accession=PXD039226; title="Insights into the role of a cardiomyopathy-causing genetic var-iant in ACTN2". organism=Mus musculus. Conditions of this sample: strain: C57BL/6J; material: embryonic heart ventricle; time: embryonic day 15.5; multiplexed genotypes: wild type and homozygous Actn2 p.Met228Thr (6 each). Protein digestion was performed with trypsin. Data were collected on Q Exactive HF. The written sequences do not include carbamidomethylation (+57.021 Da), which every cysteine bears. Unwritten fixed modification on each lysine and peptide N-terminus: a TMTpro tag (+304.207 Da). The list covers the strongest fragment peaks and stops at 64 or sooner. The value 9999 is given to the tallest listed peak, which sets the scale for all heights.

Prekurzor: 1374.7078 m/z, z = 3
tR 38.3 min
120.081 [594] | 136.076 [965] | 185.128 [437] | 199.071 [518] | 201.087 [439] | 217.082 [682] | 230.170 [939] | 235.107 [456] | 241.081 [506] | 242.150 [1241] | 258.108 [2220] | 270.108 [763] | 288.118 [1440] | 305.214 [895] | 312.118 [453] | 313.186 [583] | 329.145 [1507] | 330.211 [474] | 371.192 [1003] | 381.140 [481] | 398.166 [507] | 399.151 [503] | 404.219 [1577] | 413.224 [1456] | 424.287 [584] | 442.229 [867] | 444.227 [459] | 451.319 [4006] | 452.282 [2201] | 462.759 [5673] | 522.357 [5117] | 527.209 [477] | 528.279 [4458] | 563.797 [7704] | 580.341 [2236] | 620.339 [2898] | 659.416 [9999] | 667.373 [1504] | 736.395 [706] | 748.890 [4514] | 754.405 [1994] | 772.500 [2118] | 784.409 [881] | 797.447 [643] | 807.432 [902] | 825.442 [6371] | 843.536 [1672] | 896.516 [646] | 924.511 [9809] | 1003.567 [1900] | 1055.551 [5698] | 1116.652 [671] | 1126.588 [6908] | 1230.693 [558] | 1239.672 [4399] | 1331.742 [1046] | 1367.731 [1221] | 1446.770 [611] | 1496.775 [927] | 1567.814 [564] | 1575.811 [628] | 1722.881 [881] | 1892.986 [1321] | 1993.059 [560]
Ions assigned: 451.319 y1 | 522.357 y2 | 659.416 y3 | 330.211 y3²⁺ | 772.500 y4 | 843.536 y5 | 1003.567 y6 | 1116.652 y7 | 1230.693 y8 | 1331.742 y9 | 1446.770 y10 | 1575.811 y11 | 1722.881 y12 | 1892.986 y14 | 452.282 b1 | 580.341 b2 | 667.373 b3 | 754.405 b4 | 825.442 b5 | 924.511 b6 | 1055.551 b7 | 1126.588 b8 | 1239.672 b9 | 1367.731 b10 | 1496.775 b11 | 1567.814 b12 | 736.395 b4-H2O | 807.432 b5-H2O | 424.287 a1 | 797.447 a5 | 896.516 a6 | 185.128 int AL | 199.071 int SE-H2O | 201.087 int EA | 217.082 int SE | 235.107 int AY | 242.150 int LQ | 258.108 int QE | 270.108 int EAS-H2O | 288.118 int EAS | 313.186 int ALQ | 329.145 int QEA | 371.192 int LQE | 442.229 int ALQE | 444.227 int MALQ | 120.081 immonium F | 136.076 immonium Y | 305.214 intact tag
ID: FQSSAVMALQEASEAYLVGLFEDTNLCAIHAK
Estimated probability: 0.99
Other contenders: none close
Elemental formula: C171[13C]14H291N41[15N]4O56S2
Error: -2.0 ppm
Intensity explained: 74%
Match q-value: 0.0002
Stretches of unproven order: S13-V18, G19-L20